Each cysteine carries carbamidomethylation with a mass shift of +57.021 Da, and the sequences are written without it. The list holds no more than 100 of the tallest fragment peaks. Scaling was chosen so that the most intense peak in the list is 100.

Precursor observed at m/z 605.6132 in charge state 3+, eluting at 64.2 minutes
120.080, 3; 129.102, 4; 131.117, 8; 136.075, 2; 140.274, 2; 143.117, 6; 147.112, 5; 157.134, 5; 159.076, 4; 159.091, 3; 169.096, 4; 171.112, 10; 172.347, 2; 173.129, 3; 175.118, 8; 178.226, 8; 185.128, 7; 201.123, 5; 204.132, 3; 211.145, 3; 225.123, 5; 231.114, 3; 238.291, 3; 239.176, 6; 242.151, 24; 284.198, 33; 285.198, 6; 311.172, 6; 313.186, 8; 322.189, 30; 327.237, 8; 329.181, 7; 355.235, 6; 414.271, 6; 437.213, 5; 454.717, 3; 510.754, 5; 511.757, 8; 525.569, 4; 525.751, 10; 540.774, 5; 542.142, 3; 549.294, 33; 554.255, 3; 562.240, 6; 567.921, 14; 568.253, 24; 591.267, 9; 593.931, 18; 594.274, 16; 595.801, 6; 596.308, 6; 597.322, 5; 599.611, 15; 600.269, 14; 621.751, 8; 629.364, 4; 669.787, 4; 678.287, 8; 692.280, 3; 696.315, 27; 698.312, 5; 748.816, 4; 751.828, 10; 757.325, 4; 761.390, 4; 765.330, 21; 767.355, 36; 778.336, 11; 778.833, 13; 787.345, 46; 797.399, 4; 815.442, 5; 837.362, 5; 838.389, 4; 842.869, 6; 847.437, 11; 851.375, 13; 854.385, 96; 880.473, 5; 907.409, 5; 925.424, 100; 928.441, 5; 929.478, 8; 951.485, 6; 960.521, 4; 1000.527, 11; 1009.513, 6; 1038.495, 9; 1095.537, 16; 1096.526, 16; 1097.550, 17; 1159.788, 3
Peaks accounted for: 120.080 = immonium F, 175.118 = y(1), 225.123 = b(2)-NH3, 242.151 = b(2), 285.198 = a(3), 311.172 = int GVPG, 313.186 = b(3), 562.240 = y(5)-H2O, 567.921 = y(16)+++, 568.253 = y(16)+++ iso1, 599.611 = precursor-H2O+++, 621.751 = y(12)++, 669.787 = y(13)-NH3++, 678.287 = y(13)++, 751.828 = y(14)++, 765.330 = y(7), 778.336 = y(15)-H2O++, 778.833 = y(15)-NH3++, 787.345 = y(15)++, 842.869 = y(16)-NH3++, 851.375 = y(16)++
Interpretation: LQAFLGVPGEGQGCTSR plus a calcium ion in place of two protons (+37.947 Da), site not determined [tentative, 40%]
Observed mass: 1813.818 Da

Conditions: Digestion was done with trypsin. Precursors were fragmented using HCD; instrument: Orbitrap Fusion Lumos.